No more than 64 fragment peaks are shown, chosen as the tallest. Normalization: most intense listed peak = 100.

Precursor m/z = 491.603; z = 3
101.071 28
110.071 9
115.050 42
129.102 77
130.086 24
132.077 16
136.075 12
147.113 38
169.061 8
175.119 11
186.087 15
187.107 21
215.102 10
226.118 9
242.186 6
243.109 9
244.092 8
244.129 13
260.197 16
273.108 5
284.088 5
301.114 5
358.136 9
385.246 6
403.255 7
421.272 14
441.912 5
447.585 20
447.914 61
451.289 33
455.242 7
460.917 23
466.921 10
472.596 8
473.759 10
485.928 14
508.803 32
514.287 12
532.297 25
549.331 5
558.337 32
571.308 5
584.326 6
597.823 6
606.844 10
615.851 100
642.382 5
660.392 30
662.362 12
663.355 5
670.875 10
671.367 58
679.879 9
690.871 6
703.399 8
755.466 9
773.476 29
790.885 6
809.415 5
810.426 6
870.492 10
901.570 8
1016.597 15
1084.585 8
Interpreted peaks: Imm-Q 101.07; b2 115.05; y1-H2O 129.10; y1-NH3 130.09; y1 147.11; internal GQ 186.09; internal DV-CO 187.11; internal DV 215.10; y2-H2O 242.19; b3 243.11; internal QD 244.09; internal DK 244.13; y2 260.20; internal EE(me) 273.11; internal GQD 301.11; b4 358.14; y3-H2O 385.25; y3 403.26; y7 2+ 451.29; y12 3+ 472.60; precursor-NH3 3+ 485.93; y8 2+ 508.80; y4-H2O 514.29; y4 532.30; y9-H2O 2+ 549.33; y9 2+ 558.34; y10-H2O 2+ 606.84; y10 2+ 615.85; y5-H2O 642.38; y5 660.39; y11-H2O 2+ 670.88; y11-NH3 2+ 671.37; y11 2+ 679.88; y6-H2O 755.47; y6 773.48; y7 901.57; y8 1016.60
Proposed peptide: GGQDVDKLKEE(me)LK, probability 90%
Elemental formula: C63H109N17O23
Intensity explained: 72%
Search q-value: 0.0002
Observed mass: 1471.787 Da

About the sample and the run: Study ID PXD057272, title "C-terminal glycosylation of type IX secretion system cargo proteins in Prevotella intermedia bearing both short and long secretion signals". Taxonomy: Prevotella intermedia ATCC 25611 = DSM 20706. Recorded for this sample: strain: ATCC 25611; medium: brain-heart infusion and tryptic soy broth with hemin, vitamin K and cysteine; time: 24 h growth. Proteins were subjected to digestion with trypsin. Recorded on Orbitrap Fusion Lumos.